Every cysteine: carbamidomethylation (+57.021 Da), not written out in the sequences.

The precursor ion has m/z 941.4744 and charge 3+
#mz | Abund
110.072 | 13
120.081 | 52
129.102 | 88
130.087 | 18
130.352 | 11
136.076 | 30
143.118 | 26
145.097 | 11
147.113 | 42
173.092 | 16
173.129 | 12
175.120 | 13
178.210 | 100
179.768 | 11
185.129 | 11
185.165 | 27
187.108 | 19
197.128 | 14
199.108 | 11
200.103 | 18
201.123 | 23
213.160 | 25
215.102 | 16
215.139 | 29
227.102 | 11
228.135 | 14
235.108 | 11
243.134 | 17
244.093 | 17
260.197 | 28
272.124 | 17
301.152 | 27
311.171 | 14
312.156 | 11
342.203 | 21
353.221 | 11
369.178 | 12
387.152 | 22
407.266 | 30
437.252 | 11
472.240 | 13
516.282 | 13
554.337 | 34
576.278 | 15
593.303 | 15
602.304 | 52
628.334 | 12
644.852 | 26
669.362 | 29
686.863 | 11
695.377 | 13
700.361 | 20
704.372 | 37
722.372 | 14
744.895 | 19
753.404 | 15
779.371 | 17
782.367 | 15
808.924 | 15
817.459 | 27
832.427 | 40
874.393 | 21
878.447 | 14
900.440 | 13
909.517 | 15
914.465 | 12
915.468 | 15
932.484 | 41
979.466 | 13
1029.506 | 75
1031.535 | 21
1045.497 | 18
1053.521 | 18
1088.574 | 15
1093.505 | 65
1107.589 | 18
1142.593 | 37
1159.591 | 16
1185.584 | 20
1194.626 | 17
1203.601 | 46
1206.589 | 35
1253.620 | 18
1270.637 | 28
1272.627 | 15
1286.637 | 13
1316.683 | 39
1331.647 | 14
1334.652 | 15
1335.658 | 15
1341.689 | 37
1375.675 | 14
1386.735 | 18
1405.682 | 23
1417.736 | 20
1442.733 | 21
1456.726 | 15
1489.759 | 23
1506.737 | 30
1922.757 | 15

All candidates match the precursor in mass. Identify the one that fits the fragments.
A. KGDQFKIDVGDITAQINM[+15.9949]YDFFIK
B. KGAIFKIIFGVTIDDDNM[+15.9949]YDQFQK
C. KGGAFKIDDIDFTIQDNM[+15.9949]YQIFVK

Candidate A. The matched b and y ions number 25 for A, 2 for B and 4 for C.

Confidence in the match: firm
Fragment ions:
120.081: Imm-F
129.102: y1-H2O+
130.087: y1-NH3+
136.076: Imm-Y
145.097: internal TA-CO
147.113: y1+
173.092: internal TA
187.108: internal DV-CO
197.128: internal IT-H2O
200.103: internal AQ
215.102: internal DV
215.139: internal IT
228.135: internal IN
244.093: internal DQ
260.197: y2+
272.124: internal DVG
301.152: b3+
387.152: internal DVGD
407.266: y3+
516.282: b9++
554.337: y4+
576.278: b5+
593.303: b11-H2O++
602.304: b11++
669.362: y5+
700.361: b13-H2O++
704.372: b6+
744.895: b14++
808.924: b15++
817.459: b7+
832.427: y6+
914.465: b8-H2O+
915.468: b8-NH3+
932.484: b8+
979.466: y7+
1029.506: y8-CH4SO+
1088.574: b10+
1093.505: y8+
1142.593: y9-CH4SO+
1185.584: b11-H2O+
1203.601: b11+
1206.589: y9+
1270.637: y10-CH4SO+
1316.683: b12+
1334.652: y10+
1335.658: y10+ isotope
1341.689: y11-CH4SO+
1405.682: y11+
1417.736: b13+
1442.733: y12-CH4SO+
1506.737: y12+